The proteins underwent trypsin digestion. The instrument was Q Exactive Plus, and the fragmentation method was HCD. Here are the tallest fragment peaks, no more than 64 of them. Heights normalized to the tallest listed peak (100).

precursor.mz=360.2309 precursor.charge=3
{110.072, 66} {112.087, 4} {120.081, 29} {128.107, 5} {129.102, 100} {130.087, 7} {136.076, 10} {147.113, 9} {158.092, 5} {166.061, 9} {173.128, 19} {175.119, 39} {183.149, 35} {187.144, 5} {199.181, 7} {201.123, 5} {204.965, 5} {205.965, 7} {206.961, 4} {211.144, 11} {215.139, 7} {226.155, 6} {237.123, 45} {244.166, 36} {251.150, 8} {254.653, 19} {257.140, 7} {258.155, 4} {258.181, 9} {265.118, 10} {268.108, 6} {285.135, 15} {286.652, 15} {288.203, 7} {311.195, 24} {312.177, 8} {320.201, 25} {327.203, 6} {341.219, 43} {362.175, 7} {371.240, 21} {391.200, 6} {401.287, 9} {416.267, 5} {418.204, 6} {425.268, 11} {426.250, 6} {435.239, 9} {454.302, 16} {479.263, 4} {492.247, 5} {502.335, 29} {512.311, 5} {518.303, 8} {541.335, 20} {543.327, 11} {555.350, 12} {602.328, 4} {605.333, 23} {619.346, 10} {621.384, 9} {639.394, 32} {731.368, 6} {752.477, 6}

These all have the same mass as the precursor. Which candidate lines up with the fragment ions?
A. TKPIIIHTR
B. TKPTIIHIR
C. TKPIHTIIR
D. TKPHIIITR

C fits best.

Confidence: very strong
Matched peaks:
immonium H: 110.072
y1: 175.119
y5: 639.394
y4: 502.335
y5 2+: 320.201
y5-H2O 2+: 311.195
y7 2+: 425.268
y5-H2O: 621.384
y3: 401.287
y2: 288.203
y6: 752.477
b3: 327.203
y7-H2O 2+: 416.267
y1-NH3: 158.092
immonium R-NH3: 112.087
Apparently also in the isolation window: VIHELANER (3+), giving y3 418.204, b4 479.263, y5 602.328, y6 731.368